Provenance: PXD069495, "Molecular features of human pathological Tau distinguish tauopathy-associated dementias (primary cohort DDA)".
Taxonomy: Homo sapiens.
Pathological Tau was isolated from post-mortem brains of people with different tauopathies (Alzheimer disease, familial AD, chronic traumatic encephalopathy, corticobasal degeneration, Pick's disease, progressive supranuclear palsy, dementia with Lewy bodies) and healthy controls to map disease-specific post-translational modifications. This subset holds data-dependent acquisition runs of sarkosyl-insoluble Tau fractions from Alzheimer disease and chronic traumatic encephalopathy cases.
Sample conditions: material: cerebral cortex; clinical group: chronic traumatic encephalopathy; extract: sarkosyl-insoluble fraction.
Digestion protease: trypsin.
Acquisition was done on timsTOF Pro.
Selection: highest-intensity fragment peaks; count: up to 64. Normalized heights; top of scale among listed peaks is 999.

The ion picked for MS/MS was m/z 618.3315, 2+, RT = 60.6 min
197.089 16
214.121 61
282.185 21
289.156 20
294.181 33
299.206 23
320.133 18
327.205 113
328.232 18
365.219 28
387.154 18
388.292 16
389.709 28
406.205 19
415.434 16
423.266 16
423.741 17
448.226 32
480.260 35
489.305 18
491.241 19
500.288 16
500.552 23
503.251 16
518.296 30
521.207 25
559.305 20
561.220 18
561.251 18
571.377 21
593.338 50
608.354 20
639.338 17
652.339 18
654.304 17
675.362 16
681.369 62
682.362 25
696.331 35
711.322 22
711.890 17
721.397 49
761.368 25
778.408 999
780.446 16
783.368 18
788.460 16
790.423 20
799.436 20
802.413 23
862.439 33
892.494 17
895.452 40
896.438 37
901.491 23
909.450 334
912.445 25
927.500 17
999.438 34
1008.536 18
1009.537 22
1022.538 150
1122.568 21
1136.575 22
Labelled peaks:
mz,ion
197.089,b2-NH3
214.121,b2
299.206,a3
327.205,b3
389.709,y6^2
500.288,y4-H2O
503.251,y8-NH3^2
518.296,y4
521.207,internal MPYE
681.369,y5
778.408,y6
909.450,y7
1022.538,y8
1136.575,y9
Best hit: VNIMPYELTR - high, 99%
Modifications: none
Precursor error: +8.5 ppm
Bonds covered: 6 of 9
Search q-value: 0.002
Taxon: Homo sapiens
Residues the ladder does not order: E7-R10